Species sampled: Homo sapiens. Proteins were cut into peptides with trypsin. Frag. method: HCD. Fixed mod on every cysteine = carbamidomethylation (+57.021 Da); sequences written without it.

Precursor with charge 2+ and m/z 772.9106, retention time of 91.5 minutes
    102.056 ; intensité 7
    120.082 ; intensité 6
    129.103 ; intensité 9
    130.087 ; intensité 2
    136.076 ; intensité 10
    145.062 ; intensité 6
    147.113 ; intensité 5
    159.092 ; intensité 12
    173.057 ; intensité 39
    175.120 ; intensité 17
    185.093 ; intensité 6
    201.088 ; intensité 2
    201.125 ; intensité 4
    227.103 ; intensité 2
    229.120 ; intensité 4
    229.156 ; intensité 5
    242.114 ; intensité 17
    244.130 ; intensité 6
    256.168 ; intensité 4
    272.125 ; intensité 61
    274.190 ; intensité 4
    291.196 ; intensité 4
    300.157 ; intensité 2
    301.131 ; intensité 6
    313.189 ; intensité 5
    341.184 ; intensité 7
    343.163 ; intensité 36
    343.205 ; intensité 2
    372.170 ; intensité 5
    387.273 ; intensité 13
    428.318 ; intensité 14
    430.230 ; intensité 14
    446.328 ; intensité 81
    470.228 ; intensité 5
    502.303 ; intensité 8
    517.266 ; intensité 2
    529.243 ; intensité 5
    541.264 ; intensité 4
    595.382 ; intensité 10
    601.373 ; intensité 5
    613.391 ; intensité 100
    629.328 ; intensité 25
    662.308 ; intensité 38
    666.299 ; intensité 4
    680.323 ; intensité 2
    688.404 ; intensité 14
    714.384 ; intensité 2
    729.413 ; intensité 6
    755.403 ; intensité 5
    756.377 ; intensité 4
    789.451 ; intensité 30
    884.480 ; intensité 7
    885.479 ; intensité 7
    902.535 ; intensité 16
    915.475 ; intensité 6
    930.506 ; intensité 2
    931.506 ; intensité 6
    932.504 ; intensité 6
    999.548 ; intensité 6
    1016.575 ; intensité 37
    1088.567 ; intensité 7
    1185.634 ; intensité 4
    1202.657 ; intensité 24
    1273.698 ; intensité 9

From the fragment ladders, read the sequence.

Precursor: m/z 772.9106; charge: 2+; neutral mass: 1543.807 Da.

y ions in order from the C-terminus, measured from water plus a proton (19.018):
y1 175.120: +156.102 = R
y2 274.190: +99.070 = V
y3 387.273: +113.083 = L/I
y4 502.303: +115.030 = D
y5 601.373: +99.070 = V
y6 688.404: +87.031 = S
y7 789.451: +101.047 = T
y8 902.535: +113.084 = L/I
y9 1016.575: +114.040 = N
y10 1202.657: +186.082 = W
y11 1273.698: +71.041 = A
MH+ minus the last y ion: 271.12 = possibly D + R (order not shown)

b series (read from the N-terminus; start 1.007, a proton):
b ion 173.057: +172.050 = possibly D + G (order not shown)
b ion 272.125: +99.068 = V
b ion 343.163: +71.038 = A
b ion 529.243: +186.080 = W
b ion 756.377: +227.134 = possibly A + R, or L/I + N, or Q + V (order not shown)

That gives <gap 172.050>VAWNLTSVDLVR; these steps do not settle the rest. Mass does not tell L from I, so L stands for either.

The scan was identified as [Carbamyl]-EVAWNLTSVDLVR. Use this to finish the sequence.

172.050: [Carbamyl]-E, 172.048 by calculation
Calculated mass 1543.799 Da; observed 1543.807 Da.

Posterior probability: 0.90
Explained peaks:
272.125,b2
173.057,b1
1016.575,y9
343.163,b3
789.451,y7
1202.657,y10
175.120,y1
902.535,y8
688.404,y6
387.273,y3
159.092,immonium W
1273.698,y11
502.303,y4
102.056,immonium E
145.062,a1
244.130,a2
999.548,y9-NH3
301.131,internal WN
601.373,y5
529.243,b4
372.170,internal AWN
201.125,internal DL-CO
1185.634,y10-NH3
756.377,b6
229.120,internal DL
274.190,y2